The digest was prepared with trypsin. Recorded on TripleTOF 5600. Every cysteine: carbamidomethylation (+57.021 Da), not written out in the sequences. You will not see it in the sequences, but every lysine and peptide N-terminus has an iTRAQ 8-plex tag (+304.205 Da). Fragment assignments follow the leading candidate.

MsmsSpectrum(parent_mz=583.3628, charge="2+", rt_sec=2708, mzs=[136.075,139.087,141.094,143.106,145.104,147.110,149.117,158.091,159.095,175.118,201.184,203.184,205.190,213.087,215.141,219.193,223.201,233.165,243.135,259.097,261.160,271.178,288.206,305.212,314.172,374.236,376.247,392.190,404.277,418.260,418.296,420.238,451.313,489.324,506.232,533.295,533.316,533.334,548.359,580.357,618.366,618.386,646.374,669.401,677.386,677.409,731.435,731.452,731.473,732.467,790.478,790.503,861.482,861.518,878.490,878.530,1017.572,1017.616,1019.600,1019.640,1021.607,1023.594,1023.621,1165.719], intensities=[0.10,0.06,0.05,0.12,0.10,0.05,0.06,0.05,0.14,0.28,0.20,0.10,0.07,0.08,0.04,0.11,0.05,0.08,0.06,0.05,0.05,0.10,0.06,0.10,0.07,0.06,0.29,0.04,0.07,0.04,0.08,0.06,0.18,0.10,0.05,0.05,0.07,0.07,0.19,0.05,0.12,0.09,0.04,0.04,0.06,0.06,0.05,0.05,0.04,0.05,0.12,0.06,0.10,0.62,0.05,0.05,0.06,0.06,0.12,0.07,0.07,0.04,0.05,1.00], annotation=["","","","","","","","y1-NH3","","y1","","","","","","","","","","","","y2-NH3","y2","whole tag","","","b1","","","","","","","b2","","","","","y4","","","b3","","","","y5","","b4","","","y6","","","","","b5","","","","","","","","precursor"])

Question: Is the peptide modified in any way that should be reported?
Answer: No.

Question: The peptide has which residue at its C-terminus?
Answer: R, that is, arginine.

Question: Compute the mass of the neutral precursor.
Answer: Evaluating 2 × (m/z − 1.00728) gives 1164.711 Da.

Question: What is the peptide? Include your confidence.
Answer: AIELFIR
ID confidence: 0.99

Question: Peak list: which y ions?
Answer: y1, y2, y4, y5 and y6.

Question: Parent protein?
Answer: Conserved oligomeric Golgi complex subunit 5 (COG5, A0ABI7XAK5), residues 669 to 675.

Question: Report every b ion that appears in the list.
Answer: b1, b2, b3, b4 and b5.